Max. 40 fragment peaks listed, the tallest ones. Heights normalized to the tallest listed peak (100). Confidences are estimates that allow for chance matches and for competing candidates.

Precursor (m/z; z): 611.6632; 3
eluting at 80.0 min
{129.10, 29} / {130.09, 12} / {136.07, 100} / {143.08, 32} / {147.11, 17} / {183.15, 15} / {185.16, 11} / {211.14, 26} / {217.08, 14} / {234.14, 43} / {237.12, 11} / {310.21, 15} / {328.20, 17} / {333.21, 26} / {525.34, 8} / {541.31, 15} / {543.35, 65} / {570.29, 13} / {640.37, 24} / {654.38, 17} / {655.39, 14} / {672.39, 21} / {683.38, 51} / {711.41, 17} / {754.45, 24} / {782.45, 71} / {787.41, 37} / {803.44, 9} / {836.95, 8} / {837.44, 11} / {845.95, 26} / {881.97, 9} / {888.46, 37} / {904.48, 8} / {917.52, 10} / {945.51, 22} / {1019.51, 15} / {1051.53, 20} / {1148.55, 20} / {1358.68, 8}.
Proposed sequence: AADGRVLVYTDEPLVSK [99%]
Mods: none; Elemental formula: C81H133N21O27; Share of listed intensity explained: 80%; Bonds covered: 11 of 16
Peak annotations:
- 129.10: y1-H2O
- 130.09: y1-NH3
- 136.07: imm(Y)
- 143.08: b2
- 147.11: y1
- 183.15: internal PL-CO
- 211.14: internal PL
- 217.08: internal TD
- 234.14: y2
- 310.21: internal PLV
- 333.21: y3
- 543.35: y5
- 570.29: b6
- 654.38: y6-H2O
- 672.39: y6
- 683.38: b7
- 754.45: a8
- 782.45: b8
- 787.41: y7
- 836.95: y15-H2O^2
- 837.44: y15-NH3^2
- 845.95: y15^2
- 888.46: y8
- 917.52: a9
- 945.51: b9
- 1051.53: y9

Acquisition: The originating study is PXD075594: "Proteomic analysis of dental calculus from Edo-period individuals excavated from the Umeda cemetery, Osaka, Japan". Sample details: organism: Homo sapiens; material: dental calculus (archaeological). The peptides result from digestion with trypsin. Mass spectrometer: Q Exactive Plus. Fragmentation method: HCD.